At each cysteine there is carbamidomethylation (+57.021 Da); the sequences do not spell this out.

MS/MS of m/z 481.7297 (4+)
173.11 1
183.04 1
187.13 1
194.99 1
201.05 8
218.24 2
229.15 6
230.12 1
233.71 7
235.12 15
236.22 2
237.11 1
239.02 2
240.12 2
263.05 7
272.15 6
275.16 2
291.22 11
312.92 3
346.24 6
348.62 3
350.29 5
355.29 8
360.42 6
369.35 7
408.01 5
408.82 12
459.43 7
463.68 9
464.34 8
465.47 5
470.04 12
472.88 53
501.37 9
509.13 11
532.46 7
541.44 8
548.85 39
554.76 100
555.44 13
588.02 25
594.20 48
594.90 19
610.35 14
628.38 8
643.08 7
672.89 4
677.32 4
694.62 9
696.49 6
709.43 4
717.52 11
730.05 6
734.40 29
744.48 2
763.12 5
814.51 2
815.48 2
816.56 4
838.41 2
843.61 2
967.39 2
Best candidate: YVHHSLGEGTFDDYRK
Match probability: 0.99
Calculated monoisotopic mass: 1922.8911 Da; Explained intensity: 55%; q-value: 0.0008; Organism: Staphylococcus aureus; Stretches of unproven order: Y1-V2, S5-L6, G7-E8, T10-F11, Y14-K16
Assigned peaks: y14+++ = 554.76, y7++ = 472.88, y10++ = 594.20, y14-H2O+++ = 548.85, a2 = 235.12, y13+++ or a4 = 509.13, y4++ = 291.22, y8++ = 501.37, y12++ = 694.62, b3++ = 201.05, b6++ = 369.35, y3++ = 233.71, b2 = 263.05, b13++ = 730.05, y5 = 696.49, y13++ = 763.12, a6 = 709.43

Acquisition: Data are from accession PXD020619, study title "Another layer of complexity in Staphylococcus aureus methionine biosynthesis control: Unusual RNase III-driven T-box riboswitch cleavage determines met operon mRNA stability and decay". The biological source of the sample is Staphylococcus aureus subsp. aureus str. Newman. Conditions of this sample: strain: Newman; material: cells; medium: chemically defined medium without methionine; treatment: methionine addition after methionine deprivation; dose: 10 mM methionine. enzyme=trypsin. Fragment masses are of low resolution, good to about 0.5 m/z.